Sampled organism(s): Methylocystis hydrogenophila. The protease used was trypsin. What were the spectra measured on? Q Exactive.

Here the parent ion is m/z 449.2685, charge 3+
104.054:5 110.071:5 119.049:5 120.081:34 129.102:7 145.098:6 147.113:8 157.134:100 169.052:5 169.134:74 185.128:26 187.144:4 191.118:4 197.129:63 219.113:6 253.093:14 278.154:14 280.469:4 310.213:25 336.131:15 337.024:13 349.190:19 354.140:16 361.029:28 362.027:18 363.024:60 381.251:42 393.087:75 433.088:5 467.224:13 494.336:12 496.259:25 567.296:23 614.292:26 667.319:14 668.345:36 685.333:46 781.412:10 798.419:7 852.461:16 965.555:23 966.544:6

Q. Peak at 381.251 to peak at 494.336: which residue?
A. They sit 113.085 apart, and that matches leucine or isoleucine (L/I) (residue mass 113.084).

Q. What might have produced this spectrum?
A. AIPVIAITAFAMK
Est. probability: 0.99
Competing matches: none

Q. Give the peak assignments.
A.
a2: 157.134
internal PV-CO: 169.134
internal PV: 197.129
b4: 381.251
y6: 668.345
imm F: 120.081
b2: 185.128
y4: 496.259
internal IPV: 310.213
y9: 965.555
y5: 567.296
y3: 349.190
y8: 852.461
y2: 278.154
b5: 494.336
y1: 147.113
y1-H2O: 129.102
internal AF: 219.113
imm M: 104.054
internal AF-CO: 191.118

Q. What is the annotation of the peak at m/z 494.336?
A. It is b5 at m/z 494.336: the first 5 residues (AIPVI), charge 1+.

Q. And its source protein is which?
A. Response regulator (LMG27198_14090, A0A9W6GST1, Methylocystis echinoides), residues 76 to 88 (other genes whose proteins hold it: 2).